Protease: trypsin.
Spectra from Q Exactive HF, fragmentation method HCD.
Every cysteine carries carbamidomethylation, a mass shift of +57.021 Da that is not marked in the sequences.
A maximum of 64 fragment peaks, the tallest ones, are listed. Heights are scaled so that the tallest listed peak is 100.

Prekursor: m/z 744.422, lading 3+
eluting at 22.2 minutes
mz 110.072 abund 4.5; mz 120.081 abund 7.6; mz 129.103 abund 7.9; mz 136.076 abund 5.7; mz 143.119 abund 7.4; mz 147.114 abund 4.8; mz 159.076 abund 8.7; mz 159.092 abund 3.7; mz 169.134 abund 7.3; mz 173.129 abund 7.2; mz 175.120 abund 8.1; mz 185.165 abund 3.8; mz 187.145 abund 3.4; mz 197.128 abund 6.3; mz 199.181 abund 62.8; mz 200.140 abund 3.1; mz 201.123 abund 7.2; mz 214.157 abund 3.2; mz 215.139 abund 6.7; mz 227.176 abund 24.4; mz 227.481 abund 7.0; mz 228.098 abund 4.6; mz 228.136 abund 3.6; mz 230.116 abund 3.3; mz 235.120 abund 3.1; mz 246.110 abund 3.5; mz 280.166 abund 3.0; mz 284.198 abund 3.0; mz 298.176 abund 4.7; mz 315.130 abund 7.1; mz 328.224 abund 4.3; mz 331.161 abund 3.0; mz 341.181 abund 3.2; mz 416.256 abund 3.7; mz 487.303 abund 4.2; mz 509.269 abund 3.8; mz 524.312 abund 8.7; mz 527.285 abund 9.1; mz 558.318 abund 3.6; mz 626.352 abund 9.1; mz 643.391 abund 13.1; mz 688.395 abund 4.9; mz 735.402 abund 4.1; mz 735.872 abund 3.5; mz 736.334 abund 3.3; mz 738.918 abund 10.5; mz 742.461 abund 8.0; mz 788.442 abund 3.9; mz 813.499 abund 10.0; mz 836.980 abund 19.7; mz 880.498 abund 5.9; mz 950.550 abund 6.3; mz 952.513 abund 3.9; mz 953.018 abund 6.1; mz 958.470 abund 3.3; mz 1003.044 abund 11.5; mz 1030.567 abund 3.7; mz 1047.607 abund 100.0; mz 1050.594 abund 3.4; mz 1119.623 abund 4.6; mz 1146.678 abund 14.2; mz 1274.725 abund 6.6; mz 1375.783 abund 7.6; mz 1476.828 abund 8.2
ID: ILTGSSPVTTQVPHAVGVALAGR
ID confidence: very strong
Not ruled out: none found
Mods: none; Theoretical neutral mass: 2230.2434 Da; Matched intensity: 84%; Backbone bonds with an ion: 17 of 22; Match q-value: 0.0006; Measured neutral mass: 2230.244 Da; Residues the ladder does not order: G4-S5, G17-V18, L20-G22
Fragment annotation: 1047.607: y11, 199.181: a2, 227.176: b2, 836.980: y17^2, 1146.678: y12, 643.391: y7, 1003.044: y21^2, 738.918: y15^2, 813.499: y9, 527.285: int PVTTQ, 626.352: int PVTTQV, 524.312: y11^2, 159.076: int TG, 1476.828: y15, 175.120: y1, 742.461: y8, 1375.783: y14, 169.134: int PV-CO, 173.129: int VT-CO, 201.123: int VT, 215.139: int LT, 1274.725: y13, 950.550: y10, 197.128: int PV, 953.018: y20^2 isotope, 880.498: y18^2, 688.395: y14^2, 298.176: int PVT, 228.098: int TGS-H2O, 110.072: imm(H), 328.224: b3, 487.303: y5, 952.513: y20^2, 788.442: y16^2, 1030.567: y11-NH3, 416.256: y4, 228.136: int QV, 246.110: int TGS, 1050.594: y22-H2O^2, 187.145: int LT-CO, 230.116: int TQ, 235.120: int PH, 200.140: int QV-CO, 280.166: int PVT-H2O, 284.198: int VAL, 331.161: int TTQ